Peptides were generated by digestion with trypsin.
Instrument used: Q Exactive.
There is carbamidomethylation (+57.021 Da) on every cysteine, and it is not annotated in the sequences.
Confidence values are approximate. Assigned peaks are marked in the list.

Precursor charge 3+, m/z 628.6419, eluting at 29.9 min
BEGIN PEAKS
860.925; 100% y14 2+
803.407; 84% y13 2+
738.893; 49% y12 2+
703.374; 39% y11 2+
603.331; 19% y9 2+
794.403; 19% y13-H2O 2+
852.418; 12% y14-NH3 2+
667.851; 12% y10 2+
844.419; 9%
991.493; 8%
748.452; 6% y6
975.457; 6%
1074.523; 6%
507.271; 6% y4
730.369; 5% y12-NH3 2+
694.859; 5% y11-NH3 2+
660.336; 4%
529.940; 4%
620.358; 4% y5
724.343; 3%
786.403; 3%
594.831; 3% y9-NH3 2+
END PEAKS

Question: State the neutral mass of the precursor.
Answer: The calculation (m/z − 1.00728) × 3 returns 1882.904 Da.

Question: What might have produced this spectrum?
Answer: YDEAAEWRDKLGQFR
Confidence in the match: confident

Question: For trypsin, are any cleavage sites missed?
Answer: Yes: after R8 and K10 (2 in all).

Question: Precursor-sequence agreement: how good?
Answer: Theoretical m/z = 628.6393, thus error = +4.1 ppm.